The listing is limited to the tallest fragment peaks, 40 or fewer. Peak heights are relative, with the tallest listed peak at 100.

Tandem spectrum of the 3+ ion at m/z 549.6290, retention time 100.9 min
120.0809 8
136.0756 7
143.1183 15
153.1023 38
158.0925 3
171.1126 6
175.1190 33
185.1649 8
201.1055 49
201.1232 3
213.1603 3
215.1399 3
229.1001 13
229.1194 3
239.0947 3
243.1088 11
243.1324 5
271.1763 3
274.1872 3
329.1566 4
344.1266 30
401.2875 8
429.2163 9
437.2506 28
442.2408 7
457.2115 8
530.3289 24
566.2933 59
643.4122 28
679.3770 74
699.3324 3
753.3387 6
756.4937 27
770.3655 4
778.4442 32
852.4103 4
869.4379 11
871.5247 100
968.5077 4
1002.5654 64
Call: GLNQLDEVVLEYVR (0.99)
Modified residues: none | Molecular formula: C73H119N19O24 | Monoisotopic mass: 1645.8675 Da | Precursor error: -1.4 ppm | Explained intensity: 48% | Cleavages seen: 8 of 13 | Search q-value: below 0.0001 | Neutral mass: 1645.865 Da | Order not fixed by the main ion series: G1-L2, N3-E7
Ion assignments:
ion	m/z
y5	679.3770
y4	566.2933
b2-H2O	153.1023
y1	175.1190
y6	778.4442
y3	437.2506
a2	143.1183
b8	869.4379
int. NQ	243.1088
int. VL-CO	185.1649
imm. Y	136.0756
b2	171.1126
b7-NH3	753.3387
int. LE	243.1324
b7	770.3655
b8-NH3	852.4103
b9	968.5077
int. VL	213.1603
int. LD-CO	201.1232
int. LD	229.1194
y2	274.1872
int. LE-CO	215.1399
y1-NH3	158.0925

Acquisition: The material is from Paracoccus denitrificans SD1. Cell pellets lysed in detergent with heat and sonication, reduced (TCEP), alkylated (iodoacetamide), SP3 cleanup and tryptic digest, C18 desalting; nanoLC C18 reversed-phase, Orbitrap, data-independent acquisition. Conditions of this sample: material: cells. The digestion used trypsin. Acquired on Orbitrap Exploris 480 with HCD.